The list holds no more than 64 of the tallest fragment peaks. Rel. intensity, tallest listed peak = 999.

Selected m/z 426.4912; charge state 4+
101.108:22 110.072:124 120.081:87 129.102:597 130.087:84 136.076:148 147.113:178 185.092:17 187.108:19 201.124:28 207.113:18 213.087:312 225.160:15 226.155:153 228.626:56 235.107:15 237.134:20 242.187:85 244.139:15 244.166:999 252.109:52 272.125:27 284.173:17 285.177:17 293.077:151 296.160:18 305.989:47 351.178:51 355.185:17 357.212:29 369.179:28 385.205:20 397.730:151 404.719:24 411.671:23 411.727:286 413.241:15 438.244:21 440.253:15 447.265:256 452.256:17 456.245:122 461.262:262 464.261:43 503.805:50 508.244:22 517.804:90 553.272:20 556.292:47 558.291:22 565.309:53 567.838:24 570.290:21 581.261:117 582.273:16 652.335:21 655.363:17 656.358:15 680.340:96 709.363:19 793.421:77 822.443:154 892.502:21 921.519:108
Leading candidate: LKDLTGGHVIVNPDPK
Probability: 0.99
PTMs: none
Calculated mass: 1701.9414 Da
Precursor mass error: -3.3 ppm
Share of listed intensity explained: 68%
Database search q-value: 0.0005
Observed mass: 1701.936 Da
Residues whose order the peaks leave open: L1-K2, L4-H8, P13-D14
Ions assigned: 101.108 immonium K | 110.072 immonium H | 129.102 y1-18 | 130.087 y1-17 | 147.113 y1 | 185.092 int PD-28 | 213.087 int PD | 225.160 b2-17 | 226.155 y2-18 | 228.626 y4^2 | 237.134 int HV | 242.187 b2 | 244.166 y2 | 252.109 int GGH | 351.178 int GGHV | 357.212 b3 | 411.727 b8^2 | 452.256 b9-18^2 | 456.245 y4 | 461.262 b9^2 | 517.804 b10^2 | 558.291 y11-17^2 | 570.290 y5 | 652.335 y6-17 | 822.443 b8 | 921.519 b9

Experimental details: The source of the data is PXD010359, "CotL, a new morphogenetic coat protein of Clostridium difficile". The sample was prepared from Clostridioides difficile 630. Sample details: strain: 630; material: spores; extract: total spore proteins, urea 8 M. Proteolysis was carried out with trypsin. Which instrument and fragmentation? Q Exactive HF and HCD.